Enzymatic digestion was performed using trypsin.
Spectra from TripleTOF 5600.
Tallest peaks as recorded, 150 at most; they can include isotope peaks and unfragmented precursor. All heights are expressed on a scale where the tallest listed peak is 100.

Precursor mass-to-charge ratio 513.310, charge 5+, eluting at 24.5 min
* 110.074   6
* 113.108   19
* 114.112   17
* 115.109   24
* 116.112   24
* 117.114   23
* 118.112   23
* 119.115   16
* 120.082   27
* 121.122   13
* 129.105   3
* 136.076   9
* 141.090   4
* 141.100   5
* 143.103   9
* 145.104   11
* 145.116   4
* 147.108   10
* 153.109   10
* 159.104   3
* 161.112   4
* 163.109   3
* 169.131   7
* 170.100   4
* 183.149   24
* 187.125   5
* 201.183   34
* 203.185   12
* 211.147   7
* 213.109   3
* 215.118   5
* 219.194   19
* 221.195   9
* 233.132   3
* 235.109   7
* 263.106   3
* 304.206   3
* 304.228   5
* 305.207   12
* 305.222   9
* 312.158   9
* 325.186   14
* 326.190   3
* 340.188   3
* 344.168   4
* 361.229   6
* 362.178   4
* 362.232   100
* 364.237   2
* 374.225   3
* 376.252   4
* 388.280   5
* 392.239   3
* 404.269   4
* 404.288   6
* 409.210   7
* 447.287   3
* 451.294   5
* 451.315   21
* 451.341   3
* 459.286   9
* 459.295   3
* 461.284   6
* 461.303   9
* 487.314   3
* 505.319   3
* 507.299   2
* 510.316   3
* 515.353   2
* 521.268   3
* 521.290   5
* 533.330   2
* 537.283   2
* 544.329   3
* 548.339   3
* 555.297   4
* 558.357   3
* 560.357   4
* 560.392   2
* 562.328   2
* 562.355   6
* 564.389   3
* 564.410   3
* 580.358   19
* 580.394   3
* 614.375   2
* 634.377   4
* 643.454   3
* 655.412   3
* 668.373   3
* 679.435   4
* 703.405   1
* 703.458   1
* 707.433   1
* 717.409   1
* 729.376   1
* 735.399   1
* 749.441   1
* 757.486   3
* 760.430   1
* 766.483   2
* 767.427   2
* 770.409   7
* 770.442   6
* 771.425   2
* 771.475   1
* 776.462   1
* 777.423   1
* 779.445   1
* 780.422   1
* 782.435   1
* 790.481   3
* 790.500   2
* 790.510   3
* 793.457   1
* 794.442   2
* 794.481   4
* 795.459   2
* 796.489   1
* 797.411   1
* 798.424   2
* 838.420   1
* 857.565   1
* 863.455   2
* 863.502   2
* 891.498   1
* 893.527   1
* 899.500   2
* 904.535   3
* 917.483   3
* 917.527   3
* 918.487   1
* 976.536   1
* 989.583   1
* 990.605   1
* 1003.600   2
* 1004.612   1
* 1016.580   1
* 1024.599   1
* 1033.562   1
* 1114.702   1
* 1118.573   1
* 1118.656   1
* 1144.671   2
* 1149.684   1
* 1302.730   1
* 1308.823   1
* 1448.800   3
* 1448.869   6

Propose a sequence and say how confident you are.
* (itraq8)-GPPVDFVK(itraq8)PINPIEK(itraq8) [99%]

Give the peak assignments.
  362.23 b1
  116.11 reporter ion
  115.11 reporter ion
  117.11 reporter ion
  118.11 reporter ion
  451.32 y1
  113.11 reporter ion
  580.36 y2
  114.11 reporter ion
  119.12 reporter ion
  325.19 int PIN
  121.12 reporter ion
  459.29 b2
  409.21 int PPVD
  770.44 b5
  562.36 y2-18
  1448.87 b8
  655.41 b4
  917.48 b6
  757.49 int K(itraq8)PIN
  326.19 int PIN isotope
  904.54 y5
  340.19 int PIE
  790.50 y4
  899.50 b6-18
  1016.58 b7
  918.49 b6 isotope

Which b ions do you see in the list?
b1, b2, b4, b5, b6, b7 and b8.